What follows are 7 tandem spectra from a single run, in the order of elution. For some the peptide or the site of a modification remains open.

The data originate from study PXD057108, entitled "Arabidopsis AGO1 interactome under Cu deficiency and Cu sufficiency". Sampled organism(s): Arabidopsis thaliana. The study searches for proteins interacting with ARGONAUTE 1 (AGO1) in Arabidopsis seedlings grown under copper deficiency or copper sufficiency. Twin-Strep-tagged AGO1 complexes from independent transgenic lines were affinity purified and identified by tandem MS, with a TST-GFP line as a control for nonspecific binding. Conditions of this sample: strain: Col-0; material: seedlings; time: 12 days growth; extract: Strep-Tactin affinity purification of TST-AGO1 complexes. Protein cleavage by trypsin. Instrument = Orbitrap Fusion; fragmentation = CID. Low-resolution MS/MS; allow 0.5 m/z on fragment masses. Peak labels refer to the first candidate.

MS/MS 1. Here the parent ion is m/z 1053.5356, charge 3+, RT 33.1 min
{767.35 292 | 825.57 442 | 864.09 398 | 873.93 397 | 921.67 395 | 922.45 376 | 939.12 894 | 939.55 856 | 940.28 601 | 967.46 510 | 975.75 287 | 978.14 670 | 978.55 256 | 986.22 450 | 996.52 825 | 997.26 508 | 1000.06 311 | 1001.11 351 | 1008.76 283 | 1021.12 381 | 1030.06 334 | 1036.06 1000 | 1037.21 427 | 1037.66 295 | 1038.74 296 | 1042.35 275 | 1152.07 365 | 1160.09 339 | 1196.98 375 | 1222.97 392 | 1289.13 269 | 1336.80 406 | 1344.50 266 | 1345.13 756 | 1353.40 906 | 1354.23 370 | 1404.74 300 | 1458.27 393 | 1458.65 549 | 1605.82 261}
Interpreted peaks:
y7: 767.35
y16 2+: 873.93
y18 2+ +SH: 986.22
y22 2+: 1160.09
y27 2+: 1458.65
b18 2+: 975.75
b24 3+: 864.09
b25 2+ +V: 1345.13
Proposed peptides:
1. LQLVQKESSSSSHSQHGEDRVATPVPEPK selected as M+1: outside chance, 25%
2. LQ[Deamidated]LVQKESSSSSHSQHGEDRVATPVPEPK: outside chance, 5%
3. something else: favoured, 70%

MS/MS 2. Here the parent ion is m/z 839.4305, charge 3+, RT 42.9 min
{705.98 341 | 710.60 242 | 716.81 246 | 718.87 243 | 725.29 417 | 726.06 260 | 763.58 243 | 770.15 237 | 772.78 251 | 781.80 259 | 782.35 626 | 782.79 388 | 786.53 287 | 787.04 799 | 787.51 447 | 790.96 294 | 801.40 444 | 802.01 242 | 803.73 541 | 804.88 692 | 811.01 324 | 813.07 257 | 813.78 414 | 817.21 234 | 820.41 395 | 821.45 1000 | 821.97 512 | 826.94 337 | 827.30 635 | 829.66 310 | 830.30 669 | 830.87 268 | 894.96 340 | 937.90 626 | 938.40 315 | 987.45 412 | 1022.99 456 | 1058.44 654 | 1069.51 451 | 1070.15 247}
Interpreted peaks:
y7: 801.40
y14 2+: 782.35
y17 2+ +SPQ: 937.90
y18 2+ +V: 987.45
b15 2+: 786.53
b16 2+ +S: 830.30
y19 2+ or b20 2+: 1022.99
y10 or y20 2+: 1058.44
Proposed peptides:
1. ASIEAAVSPQKQPELSGNSQLPSR, carrying a sodium ion in place of a proton (+21.982 Da) at an undetermined site: uncertain, 40%
2. something else: uncertain, 60%

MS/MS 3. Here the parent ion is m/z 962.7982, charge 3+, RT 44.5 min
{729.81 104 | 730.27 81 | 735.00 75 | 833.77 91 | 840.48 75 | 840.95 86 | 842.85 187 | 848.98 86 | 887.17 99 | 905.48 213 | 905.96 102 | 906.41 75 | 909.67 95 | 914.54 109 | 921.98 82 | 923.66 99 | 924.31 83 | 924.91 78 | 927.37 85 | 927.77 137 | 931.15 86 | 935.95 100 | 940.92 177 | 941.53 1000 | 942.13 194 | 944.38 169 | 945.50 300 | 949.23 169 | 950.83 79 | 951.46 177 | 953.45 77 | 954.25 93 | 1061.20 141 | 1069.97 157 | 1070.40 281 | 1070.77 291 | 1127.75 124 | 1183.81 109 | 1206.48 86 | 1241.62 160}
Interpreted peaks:
y10: 1206.48
y12 2+ +HD: 729.81
y18 2+: 1070.40
y19 2+ +D: 1127.75
b9: 945.50
b15 2+: 840.48
Proposed peptides:
1. SGM[Oxidation]LVQDPTKEPKHDDVDEIFNQAR selected as M+1: uncertain, 60%
2. something else: uncertain, 40%

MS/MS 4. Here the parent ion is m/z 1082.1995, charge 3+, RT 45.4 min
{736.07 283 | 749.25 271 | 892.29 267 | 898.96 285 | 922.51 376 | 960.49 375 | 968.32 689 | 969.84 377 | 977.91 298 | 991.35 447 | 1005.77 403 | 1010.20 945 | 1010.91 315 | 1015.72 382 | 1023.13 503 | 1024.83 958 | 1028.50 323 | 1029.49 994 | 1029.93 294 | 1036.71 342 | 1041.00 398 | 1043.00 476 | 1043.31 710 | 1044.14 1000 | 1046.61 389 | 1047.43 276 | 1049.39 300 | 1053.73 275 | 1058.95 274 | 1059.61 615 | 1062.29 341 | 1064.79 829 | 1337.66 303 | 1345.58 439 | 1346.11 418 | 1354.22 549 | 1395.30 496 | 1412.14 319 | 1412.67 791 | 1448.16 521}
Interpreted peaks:
y9: 892.29
y10 +V: 991.35
y27 2+: 1345.58
y28 2+ +V: 1395.30
y30 3+ +AA: 977.91
b15 2+: 736.07
b29 2+: 1412.67
b30 2+ +A: 1448.16
b32 3+ +NG: 1023.13
Proposed peptides:
1. ESPAAVQTSSDVKVAEN[Deamidated]GSVAKPVTGDVVANGC[Carbamidomethyl]: uncertain, 50%
2. ESPAAVQTSSDVKVAENGSVAKPVTGDVVANGC[Carbamidomethyl] selected as M+1: outside chance, 20%
3. ESPAAVQ[Deamidated]TSSDVKVAENGSVAKPVTGDVVANGC[Carbamidomethyl]: outside chance, 10%
4. something else: outside chance, 20%

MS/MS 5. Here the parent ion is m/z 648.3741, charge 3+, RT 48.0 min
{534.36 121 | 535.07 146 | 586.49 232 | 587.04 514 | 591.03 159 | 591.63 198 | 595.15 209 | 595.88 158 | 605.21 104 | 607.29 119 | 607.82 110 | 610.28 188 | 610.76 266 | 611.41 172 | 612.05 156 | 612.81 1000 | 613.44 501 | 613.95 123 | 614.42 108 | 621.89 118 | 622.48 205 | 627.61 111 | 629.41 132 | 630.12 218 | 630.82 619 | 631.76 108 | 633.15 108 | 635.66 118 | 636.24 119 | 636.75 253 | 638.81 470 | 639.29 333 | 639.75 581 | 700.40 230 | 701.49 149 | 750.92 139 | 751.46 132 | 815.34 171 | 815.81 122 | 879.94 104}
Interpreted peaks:
y6: 700.40
y11 2+: 612.81
y13 2+ +FE: 750.92
y15 3+ +KE: 587.04
b11 2+: 621.89
b7 or y14 2+: 815.34
Proposed peptides:
1. IAKEFEPLADKPTLTLR selected as M+1: uncertain, 45%
2. something else: uncertain, 55%

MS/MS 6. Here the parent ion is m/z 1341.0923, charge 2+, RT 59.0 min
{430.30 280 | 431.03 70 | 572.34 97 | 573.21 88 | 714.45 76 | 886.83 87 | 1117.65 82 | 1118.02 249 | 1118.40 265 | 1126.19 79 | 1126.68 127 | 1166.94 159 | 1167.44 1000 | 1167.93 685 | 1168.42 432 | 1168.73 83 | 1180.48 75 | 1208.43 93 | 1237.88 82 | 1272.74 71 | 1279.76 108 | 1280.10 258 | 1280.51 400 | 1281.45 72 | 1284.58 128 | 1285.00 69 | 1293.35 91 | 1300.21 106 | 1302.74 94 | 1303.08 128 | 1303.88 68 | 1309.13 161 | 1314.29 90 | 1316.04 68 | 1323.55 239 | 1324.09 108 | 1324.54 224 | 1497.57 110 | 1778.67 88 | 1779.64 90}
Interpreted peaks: nothing assigned
Proposed peptides: no confident match

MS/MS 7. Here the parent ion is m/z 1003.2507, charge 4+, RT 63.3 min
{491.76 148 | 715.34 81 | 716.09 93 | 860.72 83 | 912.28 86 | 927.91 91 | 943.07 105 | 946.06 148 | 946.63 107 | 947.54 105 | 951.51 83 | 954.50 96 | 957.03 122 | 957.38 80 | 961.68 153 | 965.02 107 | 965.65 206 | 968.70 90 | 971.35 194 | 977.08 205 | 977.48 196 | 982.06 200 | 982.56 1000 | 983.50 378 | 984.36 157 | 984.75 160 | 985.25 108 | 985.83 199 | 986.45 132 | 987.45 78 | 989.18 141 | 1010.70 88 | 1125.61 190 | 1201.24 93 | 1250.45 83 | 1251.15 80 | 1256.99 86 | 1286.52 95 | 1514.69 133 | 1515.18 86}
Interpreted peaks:
y7: 715.34
y10 +PAV: 982.56
y10 2+: 491.76
b18 2+: 961.68
b24 2+: 1286.52
b28 2+: 1514.69
y10 M+1: 983.50
Proposed peptides:
1. ANVILPASAFTEKEGTYEN[Deamidated]TEGFTQQTVPAVPTVGDAR: outside chance, 20%
2. AN[Deamidated]VILPASAFTEKEGTYENTEGFTQQTVPAVPTVGDAR: outside chance, 20%
3. something else: uncertain, 60%
The doubt is over which residue is modified.